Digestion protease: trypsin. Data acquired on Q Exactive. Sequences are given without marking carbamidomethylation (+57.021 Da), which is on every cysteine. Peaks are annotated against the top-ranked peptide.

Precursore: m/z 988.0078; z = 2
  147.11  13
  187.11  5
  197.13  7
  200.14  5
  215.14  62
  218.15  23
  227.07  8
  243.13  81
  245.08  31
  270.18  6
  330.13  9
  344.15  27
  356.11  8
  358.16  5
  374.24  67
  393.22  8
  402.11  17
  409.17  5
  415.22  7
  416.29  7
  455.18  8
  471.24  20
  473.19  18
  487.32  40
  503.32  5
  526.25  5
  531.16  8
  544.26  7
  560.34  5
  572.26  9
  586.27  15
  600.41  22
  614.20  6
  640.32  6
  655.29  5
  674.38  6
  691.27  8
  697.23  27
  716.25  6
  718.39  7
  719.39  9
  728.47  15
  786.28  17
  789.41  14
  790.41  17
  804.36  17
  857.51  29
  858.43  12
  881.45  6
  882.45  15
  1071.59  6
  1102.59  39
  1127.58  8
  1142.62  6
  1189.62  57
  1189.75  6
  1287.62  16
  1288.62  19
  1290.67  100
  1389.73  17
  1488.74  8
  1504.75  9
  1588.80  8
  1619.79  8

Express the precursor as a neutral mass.
Multiplying (m/z − 1.00728) by 2 gives a neutral mass of 1974.001 Da.

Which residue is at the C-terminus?
Lysine, symbol K.

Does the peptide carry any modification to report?
Yes, this peptide carries formylation on K15.

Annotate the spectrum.
* 147.11 = y1+
* 218.15 = y2+
* 374.24 = y3+
* 487.32 = y4+
* 600.41 = y5+
* 728.47 = y6+
* 857.51 = y7+
* 1102.59 = y9+
* 1189.62 = y10+
* 1290.67 = y11+
* 1389.73 = y12+
* 1504.75 = y13+
* 1619.79 = y14+
* 243.13 = b2+
* 471.24 = b4+
* 586.27 = b5+
* 200.14 = y2-H2O+
* 858.43 = y15-NH3++
* 215.14 = a2+
* 270.18 = internal-IK[+27.9949]
* 330.13 = internal-DDV
* 344.15 = internal-LDD
* 358.16 = internal-ELD
* 473.19 = internal-ELDD

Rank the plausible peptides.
{"LELDDVTSNMEQIIK[+27.9949]AK": 0.90}